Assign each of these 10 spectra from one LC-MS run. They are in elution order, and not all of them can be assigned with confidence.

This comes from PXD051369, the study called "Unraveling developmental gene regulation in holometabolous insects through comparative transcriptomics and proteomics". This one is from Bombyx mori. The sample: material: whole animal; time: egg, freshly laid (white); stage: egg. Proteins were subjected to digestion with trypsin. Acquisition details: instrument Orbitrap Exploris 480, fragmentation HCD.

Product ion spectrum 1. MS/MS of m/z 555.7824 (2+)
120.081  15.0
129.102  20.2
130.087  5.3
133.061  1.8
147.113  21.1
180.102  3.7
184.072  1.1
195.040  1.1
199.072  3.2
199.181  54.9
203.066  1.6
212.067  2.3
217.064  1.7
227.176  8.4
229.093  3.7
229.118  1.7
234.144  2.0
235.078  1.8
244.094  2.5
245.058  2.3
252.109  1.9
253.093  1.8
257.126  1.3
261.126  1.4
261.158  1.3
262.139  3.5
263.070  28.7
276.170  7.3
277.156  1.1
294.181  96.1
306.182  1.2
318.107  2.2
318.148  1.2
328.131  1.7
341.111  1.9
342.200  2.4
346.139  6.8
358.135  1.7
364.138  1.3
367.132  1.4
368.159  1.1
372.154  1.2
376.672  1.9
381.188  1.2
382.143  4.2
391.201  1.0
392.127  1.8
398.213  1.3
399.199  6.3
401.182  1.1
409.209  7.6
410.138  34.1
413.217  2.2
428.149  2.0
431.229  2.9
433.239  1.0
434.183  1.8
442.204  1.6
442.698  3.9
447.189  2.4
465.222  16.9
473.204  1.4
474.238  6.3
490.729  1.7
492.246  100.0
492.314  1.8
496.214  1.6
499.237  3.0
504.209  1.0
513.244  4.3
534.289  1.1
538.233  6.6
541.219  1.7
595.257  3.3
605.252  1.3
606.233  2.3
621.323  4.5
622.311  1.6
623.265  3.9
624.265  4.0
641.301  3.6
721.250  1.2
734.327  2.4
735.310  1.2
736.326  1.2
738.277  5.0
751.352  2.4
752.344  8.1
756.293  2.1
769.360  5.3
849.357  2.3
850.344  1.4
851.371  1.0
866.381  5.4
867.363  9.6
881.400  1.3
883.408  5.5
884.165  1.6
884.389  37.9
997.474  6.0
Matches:
1. LIDQQNHN[+0.9840]K | 95%
Cleavages seen: 8 of 8
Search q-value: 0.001
Neutral mass: 1109.550 Da
Peak assignments: 129.102 y1-H2O, 130.087 y1-NH3, 147.113 y1, 199.181 a2, 227.176 b2, 257.126 y4^2+, 262.139 y2, 342.200 b3, 372.154 int(DQQ), 376.672 y6-NH3^2+, 381.188 y3-H2O, 399.199 y3, 434.183 y7-NH3^2+, 442.698 y7^2+, 490.729 y8-NH3^2+, 496.214 y4-NH3, 499.237 y8^2+, 513.244 y4, 624.265 y5-NH3, 641.301 y5, 752.344 y6-NH3, 769.360 y6, 866.381 y7-H2O, 867.363 y7-NH3, 884.389 y7, 997.474 y8

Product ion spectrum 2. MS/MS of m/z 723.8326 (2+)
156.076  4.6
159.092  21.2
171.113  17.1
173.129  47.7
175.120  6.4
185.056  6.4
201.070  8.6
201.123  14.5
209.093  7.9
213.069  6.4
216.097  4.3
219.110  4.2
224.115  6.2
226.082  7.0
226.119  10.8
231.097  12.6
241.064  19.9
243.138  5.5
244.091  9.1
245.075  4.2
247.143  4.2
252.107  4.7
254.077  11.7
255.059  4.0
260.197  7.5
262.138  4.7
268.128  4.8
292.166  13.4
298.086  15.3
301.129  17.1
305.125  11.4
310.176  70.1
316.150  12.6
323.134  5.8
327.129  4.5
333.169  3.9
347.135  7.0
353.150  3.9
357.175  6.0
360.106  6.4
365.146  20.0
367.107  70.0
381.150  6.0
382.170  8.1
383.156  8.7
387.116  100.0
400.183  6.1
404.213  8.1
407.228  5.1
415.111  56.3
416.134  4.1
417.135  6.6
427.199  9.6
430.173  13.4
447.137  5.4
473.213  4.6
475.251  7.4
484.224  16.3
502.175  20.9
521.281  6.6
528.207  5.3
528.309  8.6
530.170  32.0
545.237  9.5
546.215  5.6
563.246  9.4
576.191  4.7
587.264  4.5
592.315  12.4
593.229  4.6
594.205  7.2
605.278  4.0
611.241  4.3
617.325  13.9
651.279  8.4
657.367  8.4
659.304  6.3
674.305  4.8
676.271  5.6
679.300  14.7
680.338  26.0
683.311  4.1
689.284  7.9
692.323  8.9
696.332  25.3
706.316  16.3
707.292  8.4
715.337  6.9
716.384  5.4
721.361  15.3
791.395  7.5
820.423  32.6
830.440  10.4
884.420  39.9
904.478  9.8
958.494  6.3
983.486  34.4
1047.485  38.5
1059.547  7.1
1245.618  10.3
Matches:
1. [+42.0106]-DNKYYEANM[+15.9949]IK | 30%
2. DNK[+42.0106]YYEANM[+15.9949]IK | 5%
Neutral mass: 1445.651 Da
Peak assignments for the first candidate: 244.091 a2, 254.077 b2-H2O, 255.059 b2-NH3, 260.197 y2, 382.170 b3-H2O, 383.156 b3-NH3, 400.183 b3, 407.228 y3, 521.281 y4, 545.237 b4-H2O, 546.215 b4-NH3, 563.246 b4, 592.315 y5, 721.361 y6, 820.423 y7-CH4SO, 884.420 y7, 983.486 y8-CH4SO, 1047.485 y8

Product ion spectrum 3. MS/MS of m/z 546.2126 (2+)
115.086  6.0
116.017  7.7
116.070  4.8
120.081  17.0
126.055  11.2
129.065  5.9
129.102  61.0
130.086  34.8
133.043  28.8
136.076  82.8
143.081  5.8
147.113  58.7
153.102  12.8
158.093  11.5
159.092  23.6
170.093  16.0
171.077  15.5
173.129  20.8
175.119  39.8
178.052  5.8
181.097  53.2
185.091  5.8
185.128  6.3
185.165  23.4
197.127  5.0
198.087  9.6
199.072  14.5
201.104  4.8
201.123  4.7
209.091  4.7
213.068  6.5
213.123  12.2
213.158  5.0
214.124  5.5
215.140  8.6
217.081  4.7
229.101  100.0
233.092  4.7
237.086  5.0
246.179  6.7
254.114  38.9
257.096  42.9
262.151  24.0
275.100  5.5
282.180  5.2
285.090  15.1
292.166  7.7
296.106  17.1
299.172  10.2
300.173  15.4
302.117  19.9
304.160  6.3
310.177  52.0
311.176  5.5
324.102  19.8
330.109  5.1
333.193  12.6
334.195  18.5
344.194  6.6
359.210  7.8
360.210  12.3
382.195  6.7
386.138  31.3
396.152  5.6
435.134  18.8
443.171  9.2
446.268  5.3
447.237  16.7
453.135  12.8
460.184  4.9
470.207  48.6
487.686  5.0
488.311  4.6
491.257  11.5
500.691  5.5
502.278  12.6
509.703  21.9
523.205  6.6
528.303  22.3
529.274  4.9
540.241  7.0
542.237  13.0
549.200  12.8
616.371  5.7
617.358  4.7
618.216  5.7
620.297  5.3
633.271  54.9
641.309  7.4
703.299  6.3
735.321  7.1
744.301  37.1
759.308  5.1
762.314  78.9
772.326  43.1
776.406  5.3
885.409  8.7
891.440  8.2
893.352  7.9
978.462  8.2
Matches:
1. N[-17.0265]TMEYC[+57.0215]YK | 75%
Neutral mass: 1090.411 Da
Peak assignments: 129.102 y1-H2O, 130.086 y1-NH3, 133.043 Imm-C(cam), 136.076 Imm-Y, 147.113 y1, 171.077 a2, 199.072 b2, 292.166 y2-H2O, 302.117 a3, 310.177 y2, 330.109 b3, 470.207 y3, 633.271 y4, 744.301 y5-H2O, 762.314 y5, 893.352 y6

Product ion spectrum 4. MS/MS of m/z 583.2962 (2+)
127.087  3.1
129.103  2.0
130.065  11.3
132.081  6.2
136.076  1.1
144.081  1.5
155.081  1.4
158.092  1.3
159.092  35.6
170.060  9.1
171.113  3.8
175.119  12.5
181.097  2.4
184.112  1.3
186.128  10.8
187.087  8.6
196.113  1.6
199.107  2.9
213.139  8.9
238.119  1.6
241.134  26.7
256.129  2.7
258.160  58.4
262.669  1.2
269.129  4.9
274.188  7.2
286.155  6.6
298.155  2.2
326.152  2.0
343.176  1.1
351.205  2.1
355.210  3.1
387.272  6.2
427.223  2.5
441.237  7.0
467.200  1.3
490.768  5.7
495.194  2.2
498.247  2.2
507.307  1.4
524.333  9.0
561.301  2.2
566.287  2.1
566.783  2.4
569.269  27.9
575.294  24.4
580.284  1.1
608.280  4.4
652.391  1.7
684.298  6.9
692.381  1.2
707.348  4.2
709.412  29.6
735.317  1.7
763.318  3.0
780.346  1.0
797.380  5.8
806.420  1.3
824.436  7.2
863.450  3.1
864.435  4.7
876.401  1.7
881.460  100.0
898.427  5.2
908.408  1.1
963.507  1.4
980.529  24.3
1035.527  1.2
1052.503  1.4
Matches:
1. LGPTLDPAN[-17.0265]ER | 35%
Neutral mass: 1164.578 Da
Peak assignments: 158.092 y1-NH3, 171.113 b2, 175.119 y1, 351.205 b4-H2O, 498.247 y9^2+, 569.269 y5, 684.298 y6, 780.346 y7-NH3, 797.380 y7, 898.427 y8, 1052.503 y10

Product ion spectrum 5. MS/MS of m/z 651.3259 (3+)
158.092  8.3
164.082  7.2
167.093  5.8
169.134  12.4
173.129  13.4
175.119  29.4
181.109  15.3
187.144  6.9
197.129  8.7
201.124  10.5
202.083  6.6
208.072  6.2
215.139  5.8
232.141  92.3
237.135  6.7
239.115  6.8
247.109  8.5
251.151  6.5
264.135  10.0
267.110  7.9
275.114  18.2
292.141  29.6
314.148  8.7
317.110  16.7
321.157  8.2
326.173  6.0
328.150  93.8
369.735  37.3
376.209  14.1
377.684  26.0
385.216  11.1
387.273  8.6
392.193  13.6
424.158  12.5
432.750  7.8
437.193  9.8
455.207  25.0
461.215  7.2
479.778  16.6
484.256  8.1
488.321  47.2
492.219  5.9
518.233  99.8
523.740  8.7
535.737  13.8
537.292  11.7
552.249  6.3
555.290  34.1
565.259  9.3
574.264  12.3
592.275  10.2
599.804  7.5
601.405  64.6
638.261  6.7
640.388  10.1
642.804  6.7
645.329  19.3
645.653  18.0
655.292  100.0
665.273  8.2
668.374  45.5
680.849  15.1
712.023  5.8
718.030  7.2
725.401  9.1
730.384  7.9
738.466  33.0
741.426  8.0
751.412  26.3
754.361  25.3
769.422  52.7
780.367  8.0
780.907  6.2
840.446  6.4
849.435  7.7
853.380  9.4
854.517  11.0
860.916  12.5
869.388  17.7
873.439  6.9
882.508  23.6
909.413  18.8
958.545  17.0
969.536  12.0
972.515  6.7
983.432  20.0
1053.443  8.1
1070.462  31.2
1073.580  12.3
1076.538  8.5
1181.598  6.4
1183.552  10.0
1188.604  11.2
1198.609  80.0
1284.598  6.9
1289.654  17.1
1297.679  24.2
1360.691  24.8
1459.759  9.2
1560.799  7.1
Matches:
1. [+42.0106]-RDGLALTLSNDVHGNDGR | 50%
Neutral mass: 1950.956 Da
Peak assignments: 158.092 y1-NH3, 173.129 int(LS-CO), 175.119 y1, 187.144 int(LT-CO), 197.129 int(LT-H2O), 201.124 int(LS), 202.083 int(SN), 215.139 int(LT), 232.141 y2, 237.135 int(VH), 314.148 b2, 317.110 int(SND), 328.150 y6^2+, 376.209 b7-H2O^2+, 377.684 y7^2+, 385.216 b7^2+, 424.158 int(HGND), 432.750 b8-H2O^2+, 461.215 y4, 484.256 b4, 492.219 y9^2+, 518.233 y5, 535.737 y10^2+, 555.290 b5, 592.275 y11^2+, 599.804 b11^2+, 638.261 y6-NH3, 642.804 y12^2+, 645.329 prec-H2O^3+, 645.653 prec-NH3^3+, 655.292 y6, 668.374 b6, 741.426 a7, 751.412 b7-H2O, 754.361 y7, 769.422 b7, 854.517 a8, 860.916 b16^2+, 869.388 y8, 882.508 b8, 969.536 b9, 983.432 y9, 1053.443 y10-NH3, 1070.462 y10, 1183.552 y11, 1198.609 b11, 1284.598 y12, 1297.679 b12

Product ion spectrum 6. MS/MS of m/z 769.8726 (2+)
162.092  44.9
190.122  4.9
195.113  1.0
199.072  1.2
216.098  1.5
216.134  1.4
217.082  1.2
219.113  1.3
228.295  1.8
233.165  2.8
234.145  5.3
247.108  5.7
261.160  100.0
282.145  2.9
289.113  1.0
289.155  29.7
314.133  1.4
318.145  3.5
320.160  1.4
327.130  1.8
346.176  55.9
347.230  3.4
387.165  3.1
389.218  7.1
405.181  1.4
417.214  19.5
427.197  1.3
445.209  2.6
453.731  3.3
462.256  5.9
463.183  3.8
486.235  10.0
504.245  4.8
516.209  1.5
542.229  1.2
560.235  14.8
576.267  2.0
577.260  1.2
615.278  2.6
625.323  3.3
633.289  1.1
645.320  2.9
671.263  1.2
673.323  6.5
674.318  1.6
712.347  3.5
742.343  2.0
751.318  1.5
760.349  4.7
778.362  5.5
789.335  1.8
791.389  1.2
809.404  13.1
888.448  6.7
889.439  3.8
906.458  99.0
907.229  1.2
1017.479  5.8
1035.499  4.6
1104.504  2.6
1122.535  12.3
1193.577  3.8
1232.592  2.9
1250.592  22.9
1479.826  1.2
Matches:
1. [+26.0157]-VYGASEPPSYDLSK | 90%
Cleavages seen: 11 of 13
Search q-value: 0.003
Protein's organism: Bombyx mori
Neutral mass: 1537.731 Da
Peak assignments: 195.113 int(PP), 199.072 int(SE-H2O), 216.098 int(GAS), 216.134 y2-H2O, 217.082 int(SE), 234.145 y2, 261.160 a2, 282.145 int(PPS), 289.155 b2, 314.133 int(SEP), 346.176 b3, 347.230 y3, 389.218 a4, 417.214 b4, 445.209 int(PPSY), 453.731 y8^2+, 462.256 y4, 463.183 int(PSYD), 486.235 b5-H2O, 504.245 b5, 560.235 int(PPSYD), 576.267 int(PSYDL), 615.278 b6-H2O, 625.323 y5, 633.289 b6, 673.323 int(PPSYDL), 712.347 y6, 791.389 y7-H2O, 809.404 y7, 888.448 y8-H2O, 889.439 y8-NH3, 906.458 y8, 1035.499 y9, 1122.535 y10, 1193.577 y11, 1232.592 y12-H2O, 1250.592 y12

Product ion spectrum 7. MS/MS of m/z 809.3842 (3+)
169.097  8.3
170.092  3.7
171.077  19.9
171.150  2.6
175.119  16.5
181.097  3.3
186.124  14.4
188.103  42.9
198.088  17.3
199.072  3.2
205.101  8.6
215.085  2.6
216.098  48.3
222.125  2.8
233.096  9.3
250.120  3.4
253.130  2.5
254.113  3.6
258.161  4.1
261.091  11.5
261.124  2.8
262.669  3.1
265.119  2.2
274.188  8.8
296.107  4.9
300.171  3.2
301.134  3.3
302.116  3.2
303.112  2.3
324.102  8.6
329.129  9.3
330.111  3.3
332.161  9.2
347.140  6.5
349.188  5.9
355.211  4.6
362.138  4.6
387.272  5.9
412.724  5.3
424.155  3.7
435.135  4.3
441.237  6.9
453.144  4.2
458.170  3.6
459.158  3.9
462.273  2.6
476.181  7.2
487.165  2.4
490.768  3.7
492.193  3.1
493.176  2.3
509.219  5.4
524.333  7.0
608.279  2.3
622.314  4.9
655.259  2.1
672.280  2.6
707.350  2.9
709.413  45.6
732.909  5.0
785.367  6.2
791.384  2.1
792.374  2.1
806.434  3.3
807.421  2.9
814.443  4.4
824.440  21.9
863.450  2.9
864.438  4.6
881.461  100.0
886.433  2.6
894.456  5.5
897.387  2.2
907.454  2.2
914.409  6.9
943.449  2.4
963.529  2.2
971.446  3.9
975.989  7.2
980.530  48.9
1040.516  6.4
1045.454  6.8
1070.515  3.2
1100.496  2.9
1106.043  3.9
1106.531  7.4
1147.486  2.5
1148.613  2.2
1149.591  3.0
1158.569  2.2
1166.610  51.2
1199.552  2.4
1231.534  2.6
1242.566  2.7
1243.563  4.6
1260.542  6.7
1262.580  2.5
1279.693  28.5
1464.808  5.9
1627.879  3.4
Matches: unassigned
Neutral mass: 2425.131 Da

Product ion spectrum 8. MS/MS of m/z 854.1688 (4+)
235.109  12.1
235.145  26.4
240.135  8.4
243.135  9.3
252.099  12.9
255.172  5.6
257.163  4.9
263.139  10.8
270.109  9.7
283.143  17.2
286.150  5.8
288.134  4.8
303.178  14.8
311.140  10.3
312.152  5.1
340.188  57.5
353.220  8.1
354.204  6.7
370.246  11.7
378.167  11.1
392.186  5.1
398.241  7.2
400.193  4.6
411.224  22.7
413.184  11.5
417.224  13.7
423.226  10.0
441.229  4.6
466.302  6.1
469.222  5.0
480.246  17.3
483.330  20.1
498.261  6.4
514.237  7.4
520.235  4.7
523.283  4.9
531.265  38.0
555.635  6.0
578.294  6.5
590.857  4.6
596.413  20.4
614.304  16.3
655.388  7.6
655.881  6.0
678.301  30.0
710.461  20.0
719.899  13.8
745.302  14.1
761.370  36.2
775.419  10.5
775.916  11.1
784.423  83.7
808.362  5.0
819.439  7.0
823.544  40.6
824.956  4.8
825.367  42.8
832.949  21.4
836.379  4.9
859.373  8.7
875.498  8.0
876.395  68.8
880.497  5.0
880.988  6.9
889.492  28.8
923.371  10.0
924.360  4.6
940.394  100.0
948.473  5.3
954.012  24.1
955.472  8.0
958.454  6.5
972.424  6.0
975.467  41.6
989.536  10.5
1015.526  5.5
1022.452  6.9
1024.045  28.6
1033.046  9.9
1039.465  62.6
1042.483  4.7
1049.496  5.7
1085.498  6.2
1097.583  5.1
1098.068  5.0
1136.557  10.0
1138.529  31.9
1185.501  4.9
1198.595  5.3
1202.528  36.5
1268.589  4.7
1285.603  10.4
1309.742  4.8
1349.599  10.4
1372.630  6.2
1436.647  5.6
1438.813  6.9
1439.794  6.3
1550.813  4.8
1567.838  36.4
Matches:
1. IAK[+57.0215]LLNIKNDEEEPLEASFYVDFM[+15.9949]NNQR | 55%
2. [+57.0215]-IAKLLNIKNDEEEPLEASFYVDFM[+15.9949]NNQR | 20%
Neutral mass: 3412.646 Da
Peak assignments for the first candidate: 235.109 int(SF), 235.145 int(YV-CO), 243.135 int(LE), 257.163 int(AK[+57.0215]), 263.139 int(YV), 283.143 int(FY-CO), 286.150 y2-NH3, 303.178 y2, 311.140 int(FY), 340.188 int(EPL), 353.220 b3-NH3, 370.246 b3, 378.167 int(YVD), 400.193 y3-NH3, 411.224 int(PLEA), 413.184 y6^2+, 417.224 y3, 466.302 b4-NH3, 483.330 b4, 498.261 int(PLEAS), 514.237 y4-NH3, 520.235 y8^2+, 523.283 b13^3+, 531.265 y4, 555.635 b14^3+, 590.857 b10^2+, 596.413 b5, 614.304 y5-CH4SO, 678.301 y5, 710.461 b6, 719.899 b12^2+, 761.370 y6-CH4SO, 775.419 b13-H2O^2+, 775.916 b13-NH3^2+, 784.423 b13^2+, 823.544 b7, 825.367 y6, 832.949 b14^2+, 876.395 y7-CH4SO, 889.492 b15^2+, 923.371 y7-NH3, 940.394 y7, 954.012 b16^2+, 975.467 y8-CH4SO, 989.536 b17^2+, 1024.045 b18-H2O^2+, 1033.046 b18^2+, 1039.465 y8, 1097.583 b19-H2O^2+, 1098.068 b19-NH3^2+, 1138.529 y9-CH4SO, 1185.501 y9-NH3, 1202.528 y9, 1285.603 y10-CH4SO, 1309.742 b11, 1349.599 y10, 1372.630 y11-CH4SO, 1550.813 b13-NH3, 1567.838 b13

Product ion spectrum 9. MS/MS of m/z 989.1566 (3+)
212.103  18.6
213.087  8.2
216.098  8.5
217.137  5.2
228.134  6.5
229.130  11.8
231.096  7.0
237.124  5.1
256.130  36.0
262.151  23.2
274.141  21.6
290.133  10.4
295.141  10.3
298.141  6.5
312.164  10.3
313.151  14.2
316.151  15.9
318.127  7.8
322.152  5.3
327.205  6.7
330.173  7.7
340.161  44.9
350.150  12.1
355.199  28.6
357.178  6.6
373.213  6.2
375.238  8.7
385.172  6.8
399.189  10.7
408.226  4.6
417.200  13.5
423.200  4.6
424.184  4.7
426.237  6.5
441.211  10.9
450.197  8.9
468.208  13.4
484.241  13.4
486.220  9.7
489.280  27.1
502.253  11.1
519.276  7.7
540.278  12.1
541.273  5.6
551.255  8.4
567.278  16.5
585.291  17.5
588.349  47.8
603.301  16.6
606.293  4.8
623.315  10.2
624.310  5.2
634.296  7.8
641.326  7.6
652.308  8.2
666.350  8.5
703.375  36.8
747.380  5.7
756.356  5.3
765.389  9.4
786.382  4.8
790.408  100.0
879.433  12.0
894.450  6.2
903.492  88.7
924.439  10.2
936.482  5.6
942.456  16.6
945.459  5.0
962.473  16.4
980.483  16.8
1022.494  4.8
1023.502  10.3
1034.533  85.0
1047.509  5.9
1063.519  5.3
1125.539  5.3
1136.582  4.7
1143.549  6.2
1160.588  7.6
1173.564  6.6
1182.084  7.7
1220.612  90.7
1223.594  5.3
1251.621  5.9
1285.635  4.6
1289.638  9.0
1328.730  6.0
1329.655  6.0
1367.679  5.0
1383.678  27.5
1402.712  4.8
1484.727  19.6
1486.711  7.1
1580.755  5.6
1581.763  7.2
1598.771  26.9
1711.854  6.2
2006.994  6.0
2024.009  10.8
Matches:
1. SVSVETPGGQPNTLNTYWMLSDVNLSR | 90%
Cleavages seen: 18 of 26
Neutral mass: 2964.448 Da
Peak assignments: 212.103 int(PN), 216.098 int(NT), 228.134 int(LN), 256.130 b3-H2O, 262.151 y2, 274.141 b3, 290.133 int(WM-CO), 295.141 int(PNT-H2O), 298.141 int(SVE-H2O), 313.151 int(PNT), 316.151 int(SVE), 318.127 int(WM), 327.205 int(VNL), 340.161 int(QPN), 350.150 int(YW), 355.199 b4-H2O, 373.213 b4, 375.238 y3, 385.172 int(ETPG), 417.200 int(SVET), 426.237 int(PNTL), 441.211 int(QPNT), 484.241 b5-H2O, 489.280 y4, 502.253 b5, 540.278 int(PNTLN), 551.255 int(PGGQPN), 585.291 b6-H2O, 588.349 y5, 603.301 b6, 641.326 int(PNTLNT), 703.375 y6, 790.408 y7, 903.492 y8, 924.439 b10-H2O, 942.456 b10, 1034.533 y9, 1173.564 y21-NH3^2+, 1182.084 y21^2+, 1220.612 y10, 1223.594 y22-H2O^2+, 1367.679 b14, 1383.678 y11, 1484.727 y12, 1580.755 y13-H2O, 1581.763 y13-H2O isotope, 1598.771 y13, 1711.854 y14, 2024.009 y17

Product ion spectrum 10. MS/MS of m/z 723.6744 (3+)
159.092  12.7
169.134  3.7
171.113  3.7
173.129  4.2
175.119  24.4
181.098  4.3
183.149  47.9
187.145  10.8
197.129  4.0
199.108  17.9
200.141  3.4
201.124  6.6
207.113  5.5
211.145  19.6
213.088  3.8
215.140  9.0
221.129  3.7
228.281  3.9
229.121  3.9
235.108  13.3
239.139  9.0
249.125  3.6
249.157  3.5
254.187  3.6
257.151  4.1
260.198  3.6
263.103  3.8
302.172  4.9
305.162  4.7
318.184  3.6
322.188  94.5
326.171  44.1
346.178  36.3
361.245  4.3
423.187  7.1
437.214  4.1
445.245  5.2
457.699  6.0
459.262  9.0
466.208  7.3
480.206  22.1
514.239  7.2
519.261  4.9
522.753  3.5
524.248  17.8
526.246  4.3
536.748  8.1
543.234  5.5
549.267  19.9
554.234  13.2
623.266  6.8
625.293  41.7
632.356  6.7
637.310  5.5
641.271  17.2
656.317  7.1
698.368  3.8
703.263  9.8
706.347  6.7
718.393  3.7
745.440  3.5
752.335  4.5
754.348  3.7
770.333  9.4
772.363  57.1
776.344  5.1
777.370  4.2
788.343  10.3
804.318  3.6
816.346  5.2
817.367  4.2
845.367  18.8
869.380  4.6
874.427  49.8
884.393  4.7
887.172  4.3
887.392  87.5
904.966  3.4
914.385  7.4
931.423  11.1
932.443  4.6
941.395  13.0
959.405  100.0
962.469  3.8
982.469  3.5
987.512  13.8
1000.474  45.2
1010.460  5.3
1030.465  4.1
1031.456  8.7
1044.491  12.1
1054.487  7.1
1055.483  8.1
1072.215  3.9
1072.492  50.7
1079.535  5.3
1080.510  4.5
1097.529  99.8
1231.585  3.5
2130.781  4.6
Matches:
1. [+42.0106]-ITC[+57.0215]HSFGNLPLDFTSDFR | 80%
Neutral mass: 2168.001 Da
Peak assignments: 175.119 y1, 183.149 int(LP-CO), 207.113 int(SF-CO), 211.145 int(LP), 221.129 int(FT-CO), 235.108 int(SF), 239.139 b2-H2O, 249.125 int(FT), 257.151 b2, 263.103 int(DF), 305.162 y2-NH3, 322.188 y2, 326.171 int(PLD), 423.187 b7^2+, 437.214 y3, 480.206 b8^2+, 524.248 y4, 526.246 a4, 536.748 b9^2+, 549.267 y9^2+, 554.234 b4, 623.266 b5-H2O, 625.293 y5, 641.271 b5, 754.348 y6-H2O, 770.333 b6-H2O, 772.363 y6, 788.343 b6, 817.367 a7, 845.367 b7, 869.380 y7-H2O, 887.392 y7, 941.395 b8-H2O, 959.405 b8, 982.469 y8-H2O, 1000.474 y8, 1044.491 a9, 1054.487 b9-H2O, 1055.483 b9-H2O isotope, 1072.492 b9, 1080.510 y9-NH3, 1097.529 y9